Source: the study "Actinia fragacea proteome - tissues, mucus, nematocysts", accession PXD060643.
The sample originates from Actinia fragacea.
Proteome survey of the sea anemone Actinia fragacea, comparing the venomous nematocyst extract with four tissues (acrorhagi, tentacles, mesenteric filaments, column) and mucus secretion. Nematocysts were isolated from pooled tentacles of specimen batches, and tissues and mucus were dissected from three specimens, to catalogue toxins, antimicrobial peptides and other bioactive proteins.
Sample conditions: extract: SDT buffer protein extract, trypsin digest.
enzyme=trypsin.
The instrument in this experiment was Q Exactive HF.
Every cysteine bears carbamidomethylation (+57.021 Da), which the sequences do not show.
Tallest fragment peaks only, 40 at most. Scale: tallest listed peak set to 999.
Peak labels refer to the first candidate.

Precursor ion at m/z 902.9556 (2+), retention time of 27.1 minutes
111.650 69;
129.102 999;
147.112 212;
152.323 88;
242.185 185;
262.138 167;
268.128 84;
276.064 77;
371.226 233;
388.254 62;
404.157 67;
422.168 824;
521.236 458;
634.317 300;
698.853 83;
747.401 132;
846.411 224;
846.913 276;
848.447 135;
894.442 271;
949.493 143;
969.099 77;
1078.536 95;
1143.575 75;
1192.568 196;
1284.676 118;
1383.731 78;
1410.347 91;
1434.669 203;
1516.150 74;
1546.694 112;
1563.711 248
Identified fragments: no assignments
Candidate: unidentified
Precursor neutral mass: 1803.897 Da